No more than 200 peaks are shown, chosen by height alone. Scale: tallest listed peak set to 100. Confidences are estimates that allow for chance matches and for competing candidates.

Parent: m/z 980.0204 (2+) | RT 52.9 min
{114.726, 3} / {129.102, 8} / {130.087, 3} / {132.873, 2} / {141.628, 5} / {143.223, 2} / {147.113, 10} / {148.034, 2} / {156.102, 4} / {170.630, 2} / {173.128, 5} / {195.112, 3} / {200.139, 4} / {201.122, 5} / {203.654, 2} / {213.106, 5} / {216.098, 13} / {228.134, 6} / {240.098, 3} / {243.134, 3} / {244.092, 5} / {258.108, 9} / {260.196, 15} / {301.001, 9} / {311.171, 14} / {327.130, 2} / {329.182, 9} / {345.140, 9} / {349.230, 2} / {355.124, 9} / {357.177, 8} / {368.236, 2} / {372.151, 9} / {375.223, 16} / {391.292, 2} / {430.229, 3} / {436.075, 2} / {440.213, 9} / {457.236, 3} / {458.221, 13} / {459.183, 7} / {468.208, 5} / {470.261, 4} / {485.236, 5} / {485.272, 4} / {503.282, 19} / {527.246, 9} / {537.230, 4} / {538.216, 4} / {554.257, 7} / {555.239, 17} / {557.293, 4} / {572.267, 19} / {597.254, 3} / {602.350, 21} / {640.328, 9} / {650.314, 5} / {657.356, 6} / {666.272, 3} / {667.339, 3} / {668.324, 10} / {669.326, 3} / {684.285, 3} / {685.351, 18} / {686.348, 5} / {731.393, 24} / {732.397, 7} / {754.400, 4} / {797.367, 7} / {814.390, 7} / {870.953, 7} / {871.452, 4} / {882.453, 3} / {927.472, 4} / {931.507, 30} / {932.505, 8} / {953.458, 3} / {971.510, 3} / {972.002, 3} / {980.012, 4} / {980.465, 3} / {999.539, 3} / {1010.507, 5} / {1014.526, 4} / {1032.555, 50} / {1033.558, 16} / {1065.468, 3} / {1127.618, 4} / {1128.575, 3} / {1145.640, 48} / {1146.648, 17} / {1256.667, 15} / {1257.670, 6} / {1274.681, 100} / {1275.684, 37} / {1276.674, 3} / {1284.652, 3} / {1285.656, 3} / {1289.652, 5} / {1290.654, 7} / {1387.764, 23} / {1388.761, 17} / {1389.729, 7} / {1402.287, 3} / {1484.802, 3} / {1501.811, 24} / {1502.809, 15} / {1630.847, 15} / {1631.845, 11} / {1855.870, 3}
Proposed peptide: LSQENIELTK(+72.02)EVQDLK
Confidence: fairly confident, 90%
Explained intensity: 83%
Bonds covered: 14 of 15
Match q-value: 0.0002
Measured neutral mass: 1958.026 Da
Explained peaks:
- y1, 147.113
- y2, 260.196
- y3, 375.223
- y4, 503.282
- y5, 602.350
- y6, 731.393
- y7, 931.507
- y8, 1032.555
- y9, 1145.640
- y10, 1274.681
- y11, 1387.764
- y12, 1501.811
- y13, 1630.847
- b2, 201.122
- b3, 329.182
- b4, 458.221
- b5, 572.267
- b6, 685.351
- b7, 814.390
- b8, 927.472
- y1-18, 129.102
- y1-17, 130.087
- y4-18, 485.272
- y9-18, 1127.618
- y10-18, 1256.667
- y14-18^2, 870.953
- b3-18, 311.171
- b4-18, 440.213
- b5-18, 554.257
- b5-17, 555.239
- b6-18, 667.339
- b6-17, 668.324
- b7-17, 797.367
- b9-18, 1010.507
- a2, 173.128
- a4, 430.229
- a6, 657.356
- prec-17^2, 971.510
- prec^2, 980.012
- int(NI-28), 200.139
- int(SQ), 216.098
- int(NI), 228.134
- int(QE-18), 240.098
- int(IE), 243.134
- int(EN), 244.092
- int(QE), 258.108
- int(SQE-18), 327.130
- int(SQE), 345.140
- int(ENI), 357.177
- int(QEN), 372.151
- int(SQEN), 459.183
- int(NIEL), 470.261
- int(QENI), 485.236
- int(K(+72.02)EVQ), 557.293
- b6-17 M+1, 669.326
- b6 M+1, 686.348
- y6 M+1, 732.397
- y14-18^2 M+1, 871.452
- y7 M+1, 932.505
- y8 M+1, 1033.558
- y9 M+1, 1146.648
- y10-18 M+1, 1257.670
- y10 M+1, 1275.684
- y11 M+1, 1388.761
- y12 M+1, 1502.809
- y13 M+1, 1631.845

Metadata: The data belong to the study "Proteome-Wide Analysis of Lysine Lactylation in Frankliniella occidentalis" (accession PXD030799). In terms of species, the sample is from Frankliniella sp. BIOUG14947-G11. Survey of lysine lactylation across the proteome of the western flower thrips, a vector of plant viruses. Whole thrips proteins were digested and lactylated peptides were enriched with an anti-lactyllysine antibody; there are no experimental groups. Sample details: material: whole insect; extract: anti-lactyllysine immunoaffinity enrichment. The proteins were cleaved with trypsin. Fragmentation was carried out by HCD, with Q Exactive HF as the instrument.